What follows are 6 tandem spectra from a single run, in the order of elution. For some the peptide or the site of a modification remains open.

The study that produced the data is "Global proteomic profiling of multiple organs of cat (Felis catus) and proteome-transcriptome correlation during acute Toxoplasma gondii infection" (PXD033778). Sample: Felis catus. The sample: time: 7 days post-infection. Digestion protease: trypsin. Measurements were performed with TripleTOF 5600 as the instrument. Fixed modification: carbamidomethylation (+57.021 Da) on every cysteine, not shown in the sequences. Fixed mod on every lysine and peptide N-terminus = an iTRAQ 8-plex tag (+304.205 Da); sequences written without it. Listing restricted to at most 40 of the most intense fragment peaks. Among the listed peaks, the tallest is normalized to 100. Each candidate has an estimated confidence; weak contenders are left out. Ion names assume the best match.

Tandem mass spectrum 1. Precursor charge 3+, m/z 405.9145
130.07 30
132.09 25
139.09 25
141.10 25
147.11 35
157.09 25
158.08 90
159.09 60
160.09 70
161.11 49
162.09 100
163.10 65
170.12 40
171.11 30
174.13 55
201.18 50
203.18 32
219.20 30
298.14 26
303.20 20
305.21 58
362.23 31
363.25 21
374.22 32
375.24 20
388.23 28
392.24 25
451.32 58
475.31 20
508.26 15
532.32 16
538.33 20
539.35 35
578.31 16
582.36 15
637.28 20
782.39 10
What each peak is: no ion series assigned
Match: unassigned

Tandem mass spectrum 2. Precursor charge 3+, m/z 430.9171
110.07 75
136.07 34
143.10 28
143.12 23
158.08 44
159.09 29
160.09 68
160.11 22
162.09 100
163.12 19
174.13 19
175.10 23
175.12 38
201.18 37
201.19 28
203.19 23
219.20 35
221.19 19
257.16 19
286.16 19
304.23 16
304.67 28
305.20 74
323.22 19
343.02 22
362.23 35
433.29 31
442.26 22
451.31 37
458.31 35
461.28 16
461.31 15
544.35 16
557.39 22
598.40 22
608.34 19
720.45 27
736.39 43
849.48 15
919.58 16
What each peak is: 110.07 [imm H], 175.12 [y1], 458.31 [y4], 136.07 [imm Y], 720.45 [y6], 257.16 [y2-NH3], 286.16 [b2²⁺], 849.48 [y7]
Match: HEYVLAVR (45%)

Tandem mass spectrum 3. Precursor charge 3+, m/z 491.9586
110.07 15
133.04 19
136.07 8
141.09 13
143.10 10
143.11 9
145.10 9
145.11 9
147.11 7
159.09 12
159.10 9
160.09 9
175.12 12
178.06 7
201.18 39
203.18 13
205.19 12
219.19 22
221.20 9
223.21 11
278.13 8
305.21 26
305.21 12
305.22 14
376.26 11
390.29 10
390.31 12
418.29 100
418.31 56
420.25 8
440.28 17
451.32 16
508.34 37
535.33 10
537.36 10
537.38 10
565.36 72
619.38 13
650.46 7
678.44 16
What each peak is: 418.29 [b1], 565.36 [b2], 508.34 [y2], 451.32 [y1], 678.44 [b3], 619.38 [y3-NH3], 390.31 [a1], 305.21 [intact tag], 537.38 [a2], 650.46 [a3]
Match: IFLCQGK (65%)

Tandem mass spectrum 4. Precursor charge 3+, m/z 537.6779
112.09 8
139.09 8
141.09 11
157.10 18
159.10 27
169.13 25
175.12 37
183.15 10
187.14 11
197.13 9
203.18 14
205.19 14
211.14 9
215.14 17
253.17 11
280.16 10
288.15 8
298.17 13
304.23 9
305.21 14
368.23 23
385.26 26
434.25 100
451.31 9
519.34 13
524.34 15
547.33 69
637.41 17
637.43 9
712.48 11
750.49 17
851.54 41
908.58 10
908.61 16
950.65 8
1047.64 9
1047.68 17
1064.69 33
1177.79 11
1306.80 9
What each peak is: 434.25 [b1], 547.33 [b2], 851.54 [y7-NH3], 175.12 [y1], 1064.69 [y9], 385.26 [y3], 169.13 [internal-PV-CO], 368.23 [y3-NH3], 637.41 [y5-NH3], 215.14 [internal-TI], 750.49 [y6-NH3], 1047.68 [y9-NH3], 524.34 [y4-NH3], 298.17 [internal-PVT], 519.34 [a2], 1177.79 [y10], 187.14 [internal-TI-CO], 280.16 [internal-PVT-H2O], 197.13 [internal-PV], 1306.80 [b9-NH3]
Match: ELPVTILRPLR (65%)

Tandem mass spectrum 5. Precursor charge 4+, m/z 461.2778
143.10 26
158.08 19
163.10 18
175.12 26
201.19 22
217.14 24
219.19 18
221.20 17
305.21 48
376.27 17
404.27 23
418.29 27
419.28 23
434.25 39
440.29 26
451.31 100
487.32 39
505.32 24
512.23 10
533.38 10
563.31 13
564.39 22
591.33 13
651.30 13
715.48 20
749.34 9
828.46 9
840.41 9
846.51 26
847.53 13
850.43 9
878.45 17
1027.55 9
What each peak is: no ion series assigned
Match: unidentified

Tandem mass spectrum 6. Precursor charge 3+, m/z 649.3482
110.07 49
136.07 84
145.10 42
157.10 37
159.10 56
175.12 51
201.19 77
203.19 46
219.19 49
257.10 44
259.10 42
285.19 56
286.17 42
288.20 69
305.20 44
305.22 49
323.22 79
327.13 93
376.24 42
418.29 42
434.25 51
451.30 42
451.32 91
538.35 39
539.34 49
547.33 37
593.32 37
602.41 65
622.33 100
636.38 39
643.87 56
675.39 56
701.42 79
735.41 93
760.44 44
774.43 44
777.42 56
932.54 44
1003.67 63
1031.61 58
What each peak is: no ion series assigned
Match: none found